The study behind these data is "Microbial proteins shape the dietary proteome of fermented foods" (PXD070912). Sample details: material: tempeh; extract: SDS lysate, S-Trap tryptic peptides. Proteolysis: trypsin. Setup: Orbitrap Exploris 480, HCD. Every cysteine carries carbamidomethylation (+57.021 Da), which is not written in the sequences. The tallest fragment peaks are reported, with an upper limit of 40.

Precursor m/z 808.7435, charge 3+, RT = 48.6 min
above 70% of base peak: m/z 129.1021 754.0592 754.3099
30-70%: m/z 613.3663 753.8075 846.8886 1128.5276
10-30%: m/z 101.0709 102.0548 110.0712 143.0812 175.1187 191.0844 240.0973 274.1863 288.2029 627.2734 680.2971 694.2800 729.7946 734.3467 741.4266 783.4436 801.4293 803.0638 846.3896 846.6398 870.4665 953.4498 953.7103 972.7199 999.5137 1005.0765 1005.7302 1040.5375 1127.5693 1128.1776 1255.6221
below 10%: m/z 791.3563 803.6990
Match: VGLKEQQQEEQQEEQPLEVR
Estimated probability: 90%
Mods: none
Molecular formula: C101H166N30O39
Monoisotopic mass: 2423.1928 Da
Error: +6.5 ppm
Bonds covered: 10 of 19
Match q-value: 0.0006
Precursor neutral mass: 2423.209 Da
Specificity: one end was not made by the enzyme
Identified fragments:
imm Q	101.0709
imm E	102.0548
a2	129.1021
y1	175.1187
y2	274.1863
y5	613.3663
y6	741.4266
b7	783.4436
precursor-NH3^3+	803.0638
y7	870.4665
y8	999.5137
b9	1040.5375
y9	1127.5693
y10	1255.6221